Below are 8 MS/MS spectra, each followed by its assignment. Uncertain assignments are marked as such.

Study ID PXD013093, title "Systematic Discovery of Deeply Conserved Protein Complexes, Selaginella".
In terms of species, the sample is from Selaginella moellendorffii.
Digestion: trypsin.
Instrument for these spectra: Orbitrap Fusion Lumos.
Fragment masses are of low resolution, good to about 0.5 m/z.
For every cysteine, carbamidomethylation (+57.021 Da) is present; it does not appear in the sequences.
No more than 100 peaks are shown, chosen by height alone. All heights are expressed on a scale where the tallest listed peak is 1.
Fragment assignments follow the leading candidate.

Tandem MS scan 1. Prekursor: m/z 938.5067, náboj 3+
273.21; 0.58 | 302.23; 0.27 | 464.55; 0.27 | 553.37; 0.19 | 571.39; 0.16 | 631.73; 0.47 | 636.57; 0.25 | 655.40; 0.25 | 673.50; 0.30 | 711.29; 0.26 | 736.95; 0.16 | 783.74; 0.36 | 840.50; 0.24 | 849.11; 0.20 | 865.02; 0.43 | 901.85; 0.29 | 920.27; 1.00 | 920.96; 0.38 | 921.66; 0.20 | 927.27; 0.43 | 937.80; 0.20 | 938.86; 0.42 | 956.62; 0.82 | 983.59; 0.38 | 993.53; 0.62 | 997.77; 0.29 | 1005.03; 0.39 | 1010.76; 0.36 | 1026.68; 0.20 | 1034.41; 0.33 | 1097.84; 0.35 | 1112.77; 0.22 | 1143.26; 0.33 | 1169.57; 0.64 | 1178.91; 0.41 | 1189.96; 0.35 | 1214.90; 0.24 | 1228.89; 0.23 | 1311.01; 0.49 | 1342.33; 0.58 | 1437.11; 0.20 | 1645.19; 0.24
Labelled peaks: none made
Peptide candidates: unknown

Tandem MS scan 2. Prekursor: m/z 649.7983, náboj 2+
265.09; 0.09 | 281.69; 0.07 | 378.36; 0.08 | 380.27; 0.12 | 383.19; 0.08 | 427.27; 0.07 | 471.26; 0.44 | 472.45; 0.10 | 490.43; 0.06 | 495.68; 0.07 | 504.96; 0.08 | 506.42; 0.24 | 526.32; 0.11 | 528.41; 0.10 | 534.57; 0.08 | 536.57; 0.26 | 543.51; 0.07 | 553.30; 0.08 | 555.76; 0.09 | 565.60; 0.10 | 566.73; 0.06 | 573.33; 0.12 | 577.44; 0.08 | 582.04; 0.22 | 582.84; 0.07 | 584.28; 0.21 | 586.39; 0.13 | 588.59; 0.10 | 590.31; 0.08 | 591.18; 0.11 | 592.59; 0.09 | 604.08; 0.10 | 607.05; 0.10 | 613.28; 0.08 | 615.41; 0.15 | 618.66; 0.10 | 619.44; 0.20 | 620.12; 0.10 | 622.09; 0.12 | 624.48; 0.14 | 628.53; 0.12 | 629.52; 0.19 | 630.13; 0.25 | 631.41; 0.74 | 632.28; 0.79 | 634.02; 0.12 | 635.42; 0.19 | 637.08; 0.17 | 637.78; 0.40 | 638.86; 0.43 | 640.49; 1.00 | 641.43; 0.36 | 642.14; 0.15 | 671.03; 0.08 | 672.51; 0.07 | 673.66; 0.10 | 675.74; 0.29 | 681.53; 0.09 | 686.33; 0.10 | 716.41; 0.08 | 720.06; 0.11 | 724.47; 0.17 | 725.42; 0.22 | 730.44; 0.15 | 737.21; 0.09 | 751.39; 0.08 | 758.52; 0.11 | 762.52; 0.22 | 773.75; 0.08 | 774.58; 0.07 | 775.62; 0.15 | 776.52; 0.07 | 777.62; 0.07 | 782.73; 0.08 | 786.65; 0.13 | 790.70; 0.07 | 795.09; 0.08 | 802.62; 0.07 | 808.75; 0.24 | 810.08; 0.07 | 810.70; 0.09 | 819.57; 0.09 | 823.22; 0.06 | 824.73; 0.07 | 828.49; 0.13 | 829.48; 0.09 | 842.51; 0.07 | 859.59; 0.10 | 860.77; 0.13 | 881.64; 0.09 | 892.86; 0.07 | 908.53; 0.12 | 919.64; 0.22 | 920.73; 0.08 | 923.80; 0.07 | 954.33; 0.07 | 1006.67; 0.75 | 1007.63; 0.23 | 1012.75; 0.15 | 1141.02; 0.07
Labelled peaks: 471.26 -> y4, 618.66 -> y5 +F, 790.70 -> y7 +DG, 919.64 -> y8 +E, 1006.67 -> y9 +S, 380.27 -> b3 +YES, 624.48 -> b5 +ED, 681.53 -> b6 +G, 828.49 -> b7 +F, 640.49 -> precursor-H2O++, 472.45 -> y4 isotope, 920.73 -> y8 isotope, 1007.63 -> y9 isotope
Peptide candidates: {"YESEDGFPNLK": "55%"}

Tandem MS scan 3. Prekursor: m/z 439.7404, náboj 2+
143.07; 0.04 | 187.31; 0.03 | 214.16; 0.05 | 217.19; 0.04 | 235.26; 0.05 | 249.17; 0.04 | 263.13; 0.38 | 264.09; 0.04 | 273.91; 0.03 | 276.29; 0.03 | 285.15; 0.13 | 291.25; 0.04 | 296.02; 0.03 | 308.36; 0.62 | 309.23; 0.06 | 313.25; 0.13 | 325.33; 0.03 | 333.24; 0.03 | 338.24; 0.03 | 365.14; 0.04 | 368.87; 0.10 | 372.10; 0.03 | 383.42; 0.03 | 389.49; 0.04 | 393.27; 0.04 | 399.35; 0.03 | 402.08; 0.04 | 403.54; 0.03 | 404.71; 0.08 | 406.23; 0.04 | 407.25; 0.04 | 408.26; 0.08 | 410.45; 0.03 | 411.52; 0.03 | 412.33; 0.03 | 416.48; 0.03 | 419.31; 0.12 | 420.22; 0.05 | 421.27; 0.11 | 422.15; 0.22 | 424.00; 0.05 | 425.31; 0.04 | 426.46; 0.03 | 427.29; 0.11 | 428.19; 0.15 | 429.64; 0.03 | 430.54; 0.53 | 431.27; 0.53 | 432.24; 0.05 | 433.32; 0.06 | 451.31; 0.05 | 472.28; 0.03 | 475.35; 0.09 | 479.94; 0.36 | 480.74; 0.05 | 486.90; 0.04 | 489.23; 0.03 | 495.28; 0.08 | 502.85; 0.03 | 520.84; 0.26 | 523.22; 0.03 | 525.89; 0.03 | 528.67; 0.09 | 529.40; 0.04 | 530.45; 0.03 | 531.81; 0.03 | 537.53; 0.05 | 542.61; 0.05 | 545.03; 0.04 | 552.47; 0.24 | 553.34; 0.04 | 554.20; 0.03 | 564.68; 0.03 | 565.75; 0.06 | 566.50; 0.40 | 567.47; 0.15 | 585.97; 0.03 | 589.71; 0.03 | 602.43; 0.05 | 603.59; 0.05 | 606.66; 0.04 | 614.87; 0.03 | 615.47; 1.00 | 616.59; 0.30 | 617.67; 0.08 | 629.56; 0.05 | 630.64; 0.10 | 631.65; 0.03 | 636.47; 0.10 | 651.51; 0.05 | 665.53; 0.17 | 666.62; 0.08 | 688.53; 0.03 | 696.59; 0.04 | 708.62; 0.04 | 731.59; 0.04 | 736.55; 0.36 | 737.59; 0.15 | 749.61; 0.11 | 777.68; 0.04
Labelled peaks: none made
Peptide candidates: no reliable match

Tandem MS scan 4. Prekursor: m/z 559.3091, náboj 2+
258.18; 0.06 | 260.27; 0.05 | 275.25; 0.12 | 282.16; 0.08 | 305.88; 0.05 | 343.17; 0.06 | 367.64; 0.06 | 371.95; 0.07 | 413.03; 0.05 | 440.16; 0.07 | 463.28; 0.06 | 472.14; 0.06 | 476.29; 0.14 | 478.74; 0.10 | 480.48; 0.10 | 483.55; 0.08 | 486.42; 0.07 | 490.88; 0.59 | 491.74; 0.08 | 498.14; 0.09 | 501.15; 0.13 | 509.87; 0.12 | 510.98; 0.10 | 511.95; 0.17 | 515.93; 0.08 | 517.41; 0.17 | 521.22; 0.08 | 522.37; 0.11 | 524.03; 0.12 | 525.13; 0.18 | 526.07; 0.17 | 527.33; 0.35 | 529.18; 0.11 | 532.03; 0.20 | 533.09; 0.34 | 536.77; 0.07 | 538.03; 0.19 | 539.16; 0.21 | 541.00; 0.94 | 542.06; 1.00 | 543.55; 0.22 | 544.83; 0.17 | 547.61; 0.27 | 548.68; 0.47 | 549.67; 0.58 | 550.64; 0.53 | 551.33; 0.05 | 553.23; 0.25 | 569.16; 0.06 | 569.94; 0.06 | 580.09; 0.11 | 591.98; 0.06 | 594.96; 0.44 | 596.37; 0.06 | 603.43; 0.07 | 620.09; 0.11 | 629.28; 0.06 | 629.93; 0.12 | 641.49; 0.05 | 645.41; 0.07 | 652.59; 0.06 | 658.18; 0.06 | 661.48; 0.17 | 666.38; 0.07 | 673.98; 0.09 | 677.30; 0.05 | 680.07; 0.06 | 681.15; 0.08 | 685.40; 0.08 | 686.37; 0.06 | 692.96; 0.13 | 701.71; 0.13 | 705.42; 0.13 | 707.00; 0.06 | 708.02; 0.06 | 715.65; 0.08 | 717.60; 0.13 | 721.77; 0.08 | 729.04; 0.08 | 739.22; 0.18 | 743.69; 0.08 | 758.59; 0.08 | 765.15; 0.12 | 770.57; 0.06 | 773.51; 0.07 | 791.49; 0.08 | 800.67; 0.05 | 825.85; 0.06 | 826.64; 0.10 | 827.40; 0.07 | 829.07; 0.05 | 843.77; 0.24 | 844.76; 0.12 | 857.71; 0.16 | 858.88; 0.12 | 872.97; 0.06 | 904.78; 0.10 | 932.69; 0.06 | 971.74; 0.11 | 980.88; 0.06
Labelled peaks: 490.88 -> y8++, 275.25 -> b2 +HH, 645.41 -> b5 +QLE, 758.59 -> b6 +L, 343.17 -> y3-NH3
Peptide candidates: {"HHQLELVNK": "60%"}

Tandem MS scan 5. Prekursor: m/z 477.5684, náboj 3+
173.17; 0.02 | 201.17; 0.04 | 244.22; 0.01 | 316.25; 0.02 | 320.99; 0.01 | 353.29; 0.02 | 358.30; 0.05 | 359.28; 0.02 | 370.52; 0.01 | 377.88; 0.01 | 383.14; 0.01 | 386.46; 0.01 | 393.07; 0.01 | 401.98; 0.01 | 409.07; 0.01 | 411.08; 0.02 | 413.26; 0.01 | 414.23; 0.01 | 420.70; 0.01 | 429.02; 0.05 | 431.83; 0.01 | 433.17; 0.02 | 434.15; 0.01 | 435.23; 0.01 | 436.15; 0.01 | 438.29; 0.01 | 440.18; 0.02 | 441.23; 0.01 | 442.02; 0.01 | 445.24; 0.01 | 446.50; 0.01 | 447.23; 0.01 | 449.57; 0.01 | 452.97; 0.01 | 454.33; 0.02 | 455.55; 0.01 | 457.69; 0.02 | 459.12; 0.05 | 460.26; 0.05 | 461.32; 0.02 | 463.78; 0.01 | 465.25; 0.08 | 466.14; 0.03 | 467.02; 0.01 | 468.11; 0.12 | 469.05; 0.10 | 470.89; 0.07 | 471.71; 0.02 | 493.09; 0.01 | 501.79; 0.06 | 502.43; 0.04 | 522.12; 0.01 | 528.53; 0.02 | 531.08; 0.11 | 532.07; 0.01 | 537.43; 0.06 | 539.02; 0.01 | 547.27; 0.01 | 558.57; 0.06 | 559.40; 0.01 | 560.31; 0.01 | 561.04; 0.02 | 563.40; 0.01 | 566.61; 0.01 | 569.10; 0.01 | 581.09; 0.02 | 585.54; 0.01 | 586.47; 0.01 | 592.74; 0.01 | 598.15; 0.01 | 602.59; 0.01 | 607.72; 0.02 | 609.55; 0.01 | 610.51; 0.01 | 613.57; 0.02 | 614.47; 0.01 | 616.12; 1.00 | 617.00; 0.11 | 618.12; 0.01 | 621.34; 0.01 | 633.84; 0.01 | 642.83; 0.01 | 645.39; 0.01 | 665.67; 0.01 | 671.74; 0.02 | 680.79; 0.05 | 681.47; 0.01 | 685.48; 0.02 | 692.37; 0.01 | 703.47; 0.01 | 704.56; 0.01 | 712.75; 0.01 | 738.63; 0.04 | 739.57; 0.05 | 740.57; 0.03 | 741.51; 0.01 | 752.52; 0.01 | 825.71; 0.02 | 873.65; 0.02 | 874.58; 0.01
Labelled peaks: 358.30 -> y3 +PNK, 501.79 -> y8++, 558.57 -> y9++ +L, 616.12 -> y10++ +D, 201.17 -> b2 +AE, 316.25 -> b3 +D, 537.43 -> b9++, 359.28 -> y3 isotope
Peptide candidates: {"AEDLWNTKDPNK": "85%"}
Formula: C62H95N17O22; Monoisotopic mass: 1429.6838 Da; Source protein: SnoaL-like domain-containing protein (SELMODRAFT_124366, D8R2S1); Taxon: Selaginella moellendorffii; Stretches of unproven order: A1-E2, W5-D9, P10-K12

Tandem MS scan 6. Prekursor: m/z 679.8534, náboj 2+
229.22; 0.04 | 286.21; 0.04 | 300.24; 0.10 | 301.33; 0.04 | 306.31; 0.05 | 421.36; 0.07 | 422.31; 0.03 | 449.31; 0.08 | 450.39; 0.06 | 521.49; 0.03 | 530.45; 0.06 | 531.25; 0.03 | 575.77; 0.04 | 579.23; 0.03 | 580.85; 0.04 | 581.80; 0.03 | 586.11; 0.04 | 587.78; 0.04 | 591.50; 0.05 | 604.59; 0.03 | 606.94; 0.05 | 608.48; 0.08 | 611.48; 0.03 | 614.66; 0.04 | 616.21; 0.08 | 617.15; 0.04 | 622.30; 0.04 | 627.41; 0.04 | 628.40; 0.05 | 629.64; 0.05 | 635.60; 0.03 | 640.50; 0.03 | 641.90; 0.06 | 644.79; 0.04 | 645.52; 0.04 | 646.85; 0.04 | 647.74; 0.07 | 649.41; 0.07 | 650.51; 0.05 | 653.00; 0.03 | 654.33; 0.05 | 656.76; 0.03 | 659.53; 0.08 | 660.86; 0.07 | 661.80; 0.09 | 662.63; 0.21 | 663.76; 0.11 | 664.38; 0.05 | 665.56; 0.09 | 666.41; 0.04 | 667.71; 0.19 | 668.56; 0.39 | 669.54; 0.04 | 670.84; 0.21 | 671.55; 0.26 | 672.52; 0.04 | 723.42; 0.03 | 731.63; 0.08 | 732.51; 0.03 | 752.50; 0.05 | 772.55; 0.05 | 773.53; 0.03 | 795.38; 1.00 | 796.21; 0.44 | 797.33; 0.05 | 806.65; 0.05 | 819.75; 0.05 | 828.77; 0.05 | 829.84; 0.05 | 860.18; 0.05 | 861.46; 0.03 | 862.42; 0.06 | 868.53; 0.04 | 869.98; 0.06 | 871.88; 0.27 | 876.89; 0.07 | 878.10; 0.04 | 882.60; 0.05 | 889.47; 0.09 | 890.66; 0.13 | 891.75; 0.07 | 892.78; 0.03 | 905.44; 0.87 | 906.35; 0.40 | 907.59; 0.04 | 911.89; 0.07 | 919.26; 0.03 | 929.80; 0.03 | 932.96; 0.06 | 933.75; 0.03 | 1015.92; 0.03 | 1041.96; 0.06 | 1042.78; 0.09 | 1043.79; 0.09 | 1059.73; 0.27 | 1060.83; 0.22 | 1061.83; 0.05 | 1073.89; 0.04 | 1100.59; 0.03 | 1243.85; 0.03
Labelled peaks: none made
Peptide candidates: none found

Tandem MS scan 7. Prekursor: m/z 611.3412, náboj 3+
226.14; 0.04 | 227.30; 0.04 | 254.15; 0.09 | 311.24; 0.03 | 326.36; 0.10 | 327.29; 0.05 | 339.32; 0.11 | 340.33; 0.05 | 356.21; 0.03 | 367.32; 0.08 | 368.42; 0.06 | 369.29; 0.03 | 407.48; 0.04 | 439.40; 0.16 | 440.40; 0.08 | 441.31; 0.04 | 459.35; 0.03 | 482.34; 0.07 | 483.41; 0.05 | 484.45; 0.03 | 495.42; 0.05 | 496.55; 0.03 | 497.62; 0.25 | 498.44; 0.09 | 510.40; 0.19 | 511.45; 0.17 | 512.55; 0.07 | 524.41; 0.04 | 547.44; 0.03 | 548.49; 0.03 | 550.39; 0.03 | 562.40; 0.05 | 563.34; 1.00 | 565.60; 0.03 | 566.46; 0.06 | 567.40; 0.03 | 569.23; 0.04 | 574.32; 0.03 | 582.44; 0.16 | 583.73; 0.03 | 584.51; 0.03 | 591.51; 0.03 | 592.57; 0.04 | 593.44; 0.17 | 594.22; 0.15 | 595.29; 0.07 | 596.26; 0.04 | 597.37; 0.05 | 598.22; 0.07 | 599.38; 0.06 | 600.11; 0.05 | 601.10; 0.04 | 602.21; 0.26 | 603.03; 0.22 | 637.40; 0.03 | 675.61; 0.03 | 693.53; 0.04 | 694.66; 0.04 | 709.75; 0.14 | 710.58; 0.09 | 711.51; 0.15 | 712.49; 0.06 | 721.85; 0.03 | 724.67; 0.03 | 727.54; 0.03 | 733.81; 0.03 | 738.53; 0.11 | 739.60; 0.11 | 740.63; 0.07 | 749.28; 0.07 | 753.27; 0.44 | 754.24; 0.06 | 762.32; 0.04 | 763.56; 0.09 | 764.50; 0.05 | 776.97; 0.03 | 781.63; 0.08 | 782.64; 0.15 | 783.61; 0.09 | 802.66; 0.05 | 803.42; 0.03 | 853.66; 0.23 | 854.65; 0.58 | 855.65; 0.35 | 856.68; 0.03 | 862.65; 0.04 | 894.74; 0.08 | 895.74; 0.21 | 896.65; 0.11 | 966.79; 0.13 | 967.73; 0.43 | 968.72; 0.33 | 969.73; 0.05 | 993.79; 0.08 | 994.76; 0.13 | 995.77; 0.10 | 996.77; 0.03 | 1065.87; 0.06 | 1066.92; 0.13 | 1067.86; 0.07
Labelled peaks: 782.64 -> y7, 781.63 -> y15++, 497.62 -> b9++, 753.27 -> b14++, 254.15 -> b2-NH3, 367.32 -> b3-H2O, 783.61 -> y7 isotope
Peptide candidates: {"NRNDVHTGVGEIVLVPL": "35%"}

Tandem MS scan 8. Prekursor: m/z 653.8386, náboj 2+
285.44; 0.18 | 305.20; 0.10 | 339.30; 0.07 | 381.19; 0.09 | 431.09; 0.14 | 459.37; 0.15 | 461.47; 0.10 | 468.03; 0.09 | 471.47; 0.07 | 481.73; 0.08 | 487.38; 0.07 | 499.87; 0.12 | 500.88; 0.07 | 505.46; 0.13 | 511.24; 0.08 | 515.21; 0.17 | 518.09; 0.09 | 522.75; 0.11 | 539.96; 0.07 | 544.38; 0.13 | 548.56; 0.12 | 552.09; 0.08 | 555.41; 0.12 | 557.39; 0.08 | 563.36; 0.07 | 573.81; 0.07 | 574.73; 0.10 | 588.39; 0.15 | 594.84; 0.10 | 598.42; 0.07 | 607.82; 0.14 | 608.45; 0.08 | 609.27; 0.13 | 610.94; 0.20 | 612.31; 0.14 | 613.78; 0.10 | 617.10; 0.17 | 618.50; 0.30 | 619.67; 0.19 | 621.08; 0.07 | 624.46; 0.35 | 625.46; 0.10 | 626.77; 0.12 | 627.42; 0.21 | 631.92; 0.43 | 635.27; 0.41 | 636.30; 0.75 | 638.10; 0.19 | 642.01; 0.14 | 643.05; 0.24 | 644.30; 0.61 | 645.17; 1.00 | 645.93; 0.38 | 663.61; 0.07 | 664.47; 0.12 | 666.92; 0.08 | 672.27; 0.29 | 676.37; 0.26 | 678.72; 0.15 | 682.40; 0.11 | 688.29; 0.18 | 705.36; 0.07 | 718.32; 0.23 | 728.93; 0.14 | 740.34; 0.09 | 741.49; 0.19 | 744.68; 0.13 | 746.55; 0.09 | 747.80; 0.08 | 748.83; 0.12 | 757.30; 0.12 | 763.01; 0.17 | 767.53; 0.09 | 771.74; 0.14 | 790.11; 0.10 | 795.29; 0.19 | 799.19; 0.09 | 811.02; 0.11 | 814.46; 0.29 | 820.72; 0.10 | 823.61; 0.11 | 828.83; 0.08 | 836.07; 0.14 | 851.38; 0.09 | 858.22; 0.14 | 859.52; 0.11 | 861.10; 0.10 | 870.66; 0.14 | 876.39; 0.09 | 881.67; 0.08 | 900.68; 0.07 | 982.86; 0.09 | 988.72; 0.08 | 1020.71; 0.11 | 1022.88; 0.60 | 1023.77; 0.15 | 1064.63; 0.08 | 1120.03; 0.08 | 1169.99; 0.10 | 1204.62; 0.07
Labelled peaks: 746.55 -> y6, 859.52 -> y7 +L, 1022.88 -> y8 +Y, 1169.99 -> y9 +F, 285.44 -> b2 +HF, 645.17 -> precursor-H2O++, 1023.77 -> y8 isotope
Peptide candidates: {"HFYLDEEILK": "45%"}